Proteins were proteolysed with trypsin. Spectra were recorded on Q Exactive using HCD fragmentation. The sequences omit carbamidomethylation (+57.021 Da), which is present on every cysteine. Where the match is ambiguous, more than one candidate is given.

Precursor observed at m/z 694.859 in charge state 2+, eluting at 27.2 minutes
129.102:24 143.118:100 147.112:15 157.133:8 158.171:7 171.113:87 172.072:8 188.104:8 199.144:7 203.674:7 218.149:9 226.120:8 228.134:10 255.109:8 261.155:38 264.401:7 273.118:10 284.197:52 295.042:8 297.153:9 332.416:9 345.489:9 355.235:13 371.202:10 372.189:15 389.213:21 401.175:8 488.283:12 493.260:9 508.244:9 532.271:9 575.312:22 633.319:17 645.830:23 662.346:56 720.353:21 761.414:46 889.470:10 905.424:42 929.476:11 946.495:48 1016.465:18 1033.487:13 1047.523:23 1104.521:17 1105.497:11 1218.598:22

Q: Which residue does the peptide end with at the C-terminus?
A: Lysine (K).

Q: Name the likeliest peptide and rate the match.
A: AVGNTGQVSSVQNK
Probability: 99%

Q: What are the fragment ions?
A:
147.11 y1
261.16 y2
389.21 y3
488.28 y4
575.31 y5
662.35 y6
761.41 y7
889.47 y8
946.50 y9
1218.60 y12
171.11 b2
228.13 b3
129.10 y1-H2O
371.20 y3-H2O
372.19 y3-NH3
143.12 a2
172.07 internal GN
255.11 internal GNT-H2O
273.12 internal GNT
401.18 internal NTGQ